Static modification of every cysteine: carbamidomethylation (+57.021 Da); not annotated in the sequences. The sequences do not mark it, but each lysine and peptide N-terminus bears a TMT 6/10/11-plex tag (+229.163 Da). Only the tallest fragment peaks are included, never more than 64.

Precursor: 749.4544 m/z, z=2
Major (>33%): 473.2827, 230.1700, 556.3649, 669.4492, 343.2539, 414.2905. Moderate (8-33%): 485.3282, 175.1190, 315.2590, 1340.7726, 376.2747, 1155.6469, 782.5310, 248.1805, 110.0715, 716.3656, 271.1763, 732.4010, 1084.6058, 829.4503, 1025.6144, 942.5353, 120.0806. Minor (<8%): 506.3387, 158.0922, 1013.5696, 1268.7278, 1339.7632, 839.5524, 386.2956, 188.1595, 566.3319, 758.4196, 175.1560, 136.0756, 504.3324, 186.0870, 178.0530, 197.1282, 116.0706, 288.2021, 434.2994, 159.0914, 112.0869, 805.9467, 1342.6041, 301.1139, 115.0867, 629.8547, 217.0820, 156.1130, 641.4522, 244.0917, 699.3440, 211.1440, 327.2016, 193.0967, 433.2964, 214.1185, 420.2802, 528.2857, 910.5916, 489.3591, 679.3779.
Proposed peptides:
1. LAAALIGADGQIR	99%
Mods: only the fixed ones
Chemical formula: C63[13C]4H117N18[15N]O19
Precursor error: +4.3 ppm
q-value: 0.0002
Interpreted peaks: 112.0869 imm(R-NH3), 158.0922 y1-NH3, 175.1190 y1, 186.0870 int(GQ), 214.1185 int(AAA), 230.1700 cleaved tag, 244.0917 int(GAD), 271.1763 y2-NH3, 288.2021 y2, 301.1139 int(DGQ), 315.2590 a1, 327.2016 int(AAAL), 343.2539 b1, 386.2956 a2, 414.2905 b2, 473.2827 y4, 485.3282 b3, 556.3649 b4, 641.4522 a5, 669.4492 b5, 699.3440 y7-NH3, 716.3656 y7, 782.5310 b6, 829.4503 y8, 839.5524 b7, 910.5916 b8, 942.5353 y9, 1013.5696 y10, 1025.6144 b9, 1084.6058 y11, 1155.6469 y12

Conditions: Digestion enzyme: trypsin.